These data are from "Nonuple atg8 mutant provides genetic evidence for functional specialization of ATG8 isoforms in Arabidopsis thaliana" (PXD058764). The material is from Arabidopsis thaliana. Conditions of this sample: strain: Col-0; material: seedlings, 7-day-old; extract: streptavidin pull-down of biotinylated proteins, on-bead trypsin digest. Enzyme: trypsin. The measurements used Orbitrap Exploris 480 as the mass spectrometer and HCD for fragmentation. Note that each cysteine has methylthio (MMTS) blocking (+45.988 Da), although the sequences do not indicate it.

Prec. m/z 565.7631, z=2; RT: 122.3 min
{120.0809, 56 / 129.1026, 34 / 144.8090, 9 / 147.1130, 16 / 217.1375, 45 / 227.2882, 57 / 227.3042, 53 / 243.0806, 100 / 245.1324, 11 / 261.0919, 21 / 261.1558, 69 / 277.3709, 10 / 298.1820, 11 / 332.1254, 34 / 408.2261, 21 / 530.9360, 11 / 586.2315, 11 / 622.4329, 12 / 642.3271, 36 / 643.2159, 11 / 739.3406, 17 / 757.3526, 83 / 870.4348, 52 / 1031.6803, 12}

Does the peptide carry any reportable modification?
Yes. The peptide carries the following: acetylation on the N-terminus.

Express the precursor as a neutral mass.
Multiplying (m/z − 1.00728) by 2 gives a neutral mass of 1129.512 Da.

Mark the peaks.
120.08: immonium F, 129.10: y1-H2O, 147.11: y1, 217.14: int(ML-CO), 243.08: b2-H2O, 245.13: int(ML), 261.09: b2, 261.16: y2, 408.23: y3, 642.33: y5, 739.34: y6-H2O, 757.35: y6, 870.43: y7

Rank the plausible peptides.
(ac)-SMLDSFFNK, probability 0.99

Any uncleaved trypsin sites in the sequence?
No.